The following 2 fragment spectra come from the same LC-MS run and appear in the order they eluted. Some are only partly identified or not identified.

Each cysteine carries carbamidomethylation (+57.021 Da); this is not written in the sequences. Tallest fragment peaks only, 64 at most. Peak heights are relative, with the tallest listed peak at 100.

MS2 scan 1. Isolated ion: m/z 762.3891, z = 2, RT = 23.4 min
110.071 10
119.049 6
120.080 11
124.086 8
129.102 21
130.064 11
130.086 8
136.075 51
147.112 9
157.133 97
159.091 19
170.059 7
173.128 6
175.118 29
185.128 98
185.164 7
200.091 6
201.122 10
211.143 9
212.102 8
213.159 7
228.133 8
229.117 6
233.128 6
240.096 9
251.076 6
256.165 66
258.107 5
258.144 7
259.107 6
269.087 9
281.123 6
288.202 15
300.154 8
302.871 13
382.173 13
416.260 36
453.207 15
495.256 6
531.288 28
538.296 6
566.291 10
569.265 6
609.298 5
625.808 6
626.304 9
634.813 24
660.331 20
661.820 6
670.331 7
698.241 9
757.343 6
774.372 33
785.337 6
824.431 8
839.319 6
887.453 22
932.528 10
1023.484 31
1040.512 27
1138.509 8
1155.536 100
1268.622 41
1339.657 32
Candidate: ALAIDH(ox)LNEDQLR
Probability correct: 0.90
Chemical formula: C64H106N20O23; Bond coverage: 11 of 12; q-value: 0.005; Order not shown by the fragments: A1-L2
Fragment matches: y1 = 175.118; y2 = 288.202; y3 = 416.260; y4 = 531.288; y5 = 660.331; y6 = 774.372; y7 = 887.453; y8 = 1040.512; y9 = 1155.536; y10 = 1268.622; y10++ = 634.813; y11 = 1339.657; y11++ = 670.331; b2 = 185.128; b3 = 256.165; y6-NH3 = 757.343; y8-NH3 = 1023.484; y9-NH3 = 1138.509; y9-H2O++ = 569.265; y10-H2O++ = 625.808; y10-NH3++ = 626.304; y11-NH3++ = 661.820; a2 = 157.133; internal ID-CO = 201.122; internal LN = 228.133; internal ID = 229.117; internal DH(ox) = 269.087; internal AID = 300.154; internal IDH(ox) = 382.173; internal AIDH(ox) = 453.207; internal IDH(ox)L = 495.256; imm(H) = 110.071

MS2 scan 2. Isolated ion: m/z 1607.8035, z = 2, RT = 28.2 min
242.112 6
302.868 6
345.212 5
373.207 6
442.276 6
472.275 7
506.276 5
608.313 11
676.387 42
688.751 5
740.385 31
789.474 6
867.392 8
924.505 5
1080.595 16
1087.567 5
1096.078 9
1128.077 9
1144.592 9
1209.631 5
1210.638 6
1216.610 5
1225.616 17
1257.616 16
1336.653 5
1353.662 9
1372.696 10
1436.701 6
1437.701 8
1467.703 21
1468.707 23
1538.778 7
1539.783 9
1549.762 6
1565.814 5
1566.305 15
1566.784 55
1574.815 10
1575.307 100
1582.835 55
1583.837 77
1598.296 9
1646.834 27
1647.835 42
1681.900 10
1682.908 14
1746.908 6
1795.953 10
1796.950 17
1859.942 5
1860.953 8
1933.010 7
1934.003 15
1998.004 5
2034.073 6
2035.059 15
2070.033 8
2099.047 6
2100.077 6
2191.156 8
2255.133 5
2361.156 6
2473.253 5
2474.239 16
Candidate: TTGIVLDSGDGVTHNVPIYEGYALPHAIM(ox)R picked at isotope +2
Probability correct: 0.50
Also possible: TTGIVLDSGDGVTHN(deam)VPIYEGYALPHAIM(ox)R picked at isotope +1 (prob. 0.40)
The 1 Da shift has two readings: isotope or deamidation.
Fragment matches (first sequence): y4 = 506.276; y6 = 740.385; y8 = 924.505; y9 = 1087.567; y10 = 1144.592; y12 = 1436.701; y14 = 1646.834; y16 = 1859.942; b4 = 373.207; b5 = 472.275; b13 = 1216.610; b14 = 1353.662; b15 = 1467.703; b16 = 1566.784; y4-CH4SO = 442.276; y6-CH4SO = 676.387; y7-CH4SO = 789.474; y10-CH4SO = 1080.595; y11-CH4SO = 1209.631; y12-CH4SO = 1372.696; y14-CH4SO = 1582.835; y15-CH4SO = 1681.900; y16-CH4SO = 1795.953; y17-CH4SO = 1933.010; b3-H2O = 242.112; a4 = 345.212; a16 = 1538.778; p-NH3++ = 1598.296; y11-CH4SO 13C = 1210.638; y12 13C = 1437.701; b15 13C = 1468.707; a16 13C = 1539.783; y14-CH4SO 13C = 1583.837; y14 13C = 1647.835; y15-CH4SO 13C = 1682.908; y16-CH4SO 13C = 1796.950; y16 13C = 1860.953; y17-CH4SO 13C = 1934.003

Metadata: The sample under study is from Mus musculus. The sample: genotype: wild type; treatment: anti-MCCA antibody pull-down. The peptides result from digestion with trypsin. How were the spectra acquired? On Q Exactive, using HCD.